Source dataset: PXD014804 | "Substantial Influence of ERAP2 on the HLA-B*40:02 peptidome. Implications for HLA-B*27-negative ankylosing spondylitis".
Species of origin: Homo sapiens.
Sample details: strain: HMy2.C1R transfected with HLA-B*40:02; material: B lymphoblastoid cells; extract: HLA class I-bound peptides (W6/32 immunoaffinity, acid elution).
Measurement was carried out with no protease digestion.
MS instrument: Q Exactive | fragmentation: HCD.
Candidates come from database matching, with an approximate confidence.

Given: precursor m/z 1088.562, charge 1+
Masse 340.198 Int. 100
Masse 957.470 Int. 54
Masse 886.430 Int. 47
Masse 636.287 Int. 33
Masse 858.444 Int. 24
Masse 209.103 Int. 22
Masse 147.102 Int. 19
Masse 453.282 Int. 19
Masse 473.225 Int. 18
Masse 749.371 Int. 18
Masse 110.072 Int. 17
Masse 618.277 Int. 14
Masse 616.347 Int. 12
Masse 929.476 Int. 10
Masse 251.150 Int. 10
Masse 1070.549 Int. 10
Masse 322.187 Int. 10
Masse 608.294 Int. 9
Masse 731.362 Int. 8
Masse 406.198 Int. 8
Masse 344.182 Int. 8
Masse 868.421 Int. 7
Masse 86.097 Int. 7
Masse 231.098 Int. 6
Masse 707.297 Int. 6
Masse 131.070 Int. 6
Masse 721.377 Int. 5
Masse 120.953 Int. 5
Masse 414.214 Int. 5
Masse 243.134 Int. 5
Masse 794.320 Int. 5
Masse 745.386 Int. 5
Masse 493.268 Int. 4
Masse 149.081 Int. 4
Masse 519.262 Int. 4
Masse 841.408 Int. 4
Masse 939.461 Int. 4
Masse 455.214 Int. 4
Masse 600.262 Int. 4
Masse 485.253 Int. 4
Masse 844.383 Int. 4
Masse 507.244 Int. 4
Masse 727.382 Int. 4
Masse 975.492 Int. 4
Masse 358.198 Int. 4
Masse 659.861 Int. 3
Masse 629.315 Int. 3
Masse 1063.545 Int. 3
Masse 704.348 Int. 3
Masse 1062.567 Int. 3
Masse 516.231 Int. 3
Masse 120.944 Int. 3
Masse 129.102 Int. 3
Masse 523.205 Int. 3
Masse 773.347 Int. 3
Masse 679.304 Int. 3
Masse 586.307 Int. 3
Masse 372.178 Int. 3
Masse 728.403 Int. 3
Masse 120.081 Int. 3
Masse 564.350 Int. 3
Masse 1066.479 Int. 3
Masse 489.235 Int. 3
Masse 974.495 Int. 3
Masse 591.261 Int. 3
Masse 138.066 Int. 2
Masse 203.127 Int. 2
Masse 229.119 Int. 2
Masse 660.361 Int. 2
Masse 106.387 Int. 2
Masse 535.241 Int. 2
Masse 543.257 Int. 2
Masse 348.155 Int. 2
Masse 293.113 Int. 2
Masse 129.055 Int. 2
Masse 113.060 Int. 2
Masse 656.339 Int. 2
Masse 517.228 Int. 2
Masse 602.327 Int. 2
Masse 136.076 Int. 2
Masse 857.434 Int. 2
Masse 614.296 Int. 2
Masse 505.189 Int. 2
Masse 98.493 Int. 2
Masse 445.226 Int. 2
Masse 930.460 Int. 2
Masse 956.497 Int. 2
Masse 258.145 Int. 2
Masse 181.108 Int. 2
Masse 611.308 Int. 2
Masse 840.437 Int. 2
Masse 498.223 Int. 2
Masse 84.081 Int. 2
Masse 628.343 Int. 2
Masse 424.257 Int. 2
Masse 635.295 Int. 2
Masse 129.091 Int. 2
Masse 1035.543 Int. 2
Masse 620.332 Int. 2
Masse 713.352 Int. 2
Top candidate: TELEYIHAL
Confidence: firm
Next best: none in contention
Mods: none | Chemical formula: C50H77N11O16 | Bonds covered: 7 of 8 | Taxon: Homo sapiens | Neutral mass: 1087.555 Da
Fragment annotation: 86.097 is imm L/I, 110.072 is imm H, 136.076 is imm Y, 181.108 is HA-CO internal, 209.103 is HA internal, 231.098 is b2, 243.134 is EL internal, 251.150 is IH internal, 293.113 is EY internal, 322.187 is y3-H2O, 340.198 is y3, 344.182 is b3, 372.178 is ELE internal, 406.198 is LEY internal, 414.214 is YIH internal, 445.226 is a4, 453.282 is y4, 455.214 is b4-H2O, 473.225 is b4, 485.253 is YIHA internal, 535.241 is ELEY internal, 543.257 is EYIH internal, 608.294 is a5, 616.347 is y5, 618.277 is b5-H2O, 636.287 is b5, 721.377 is a6, 727.382 is y6-H2O, 731.362 is b6-H2O, 745.386 is y6, 749.371 is b6, 868.421 is b7-H2O, 886.430 is b7, 929.476 is a8, 939.461 is b8-H2O, 957.470 is b8, 1070.549 is precursor-H2O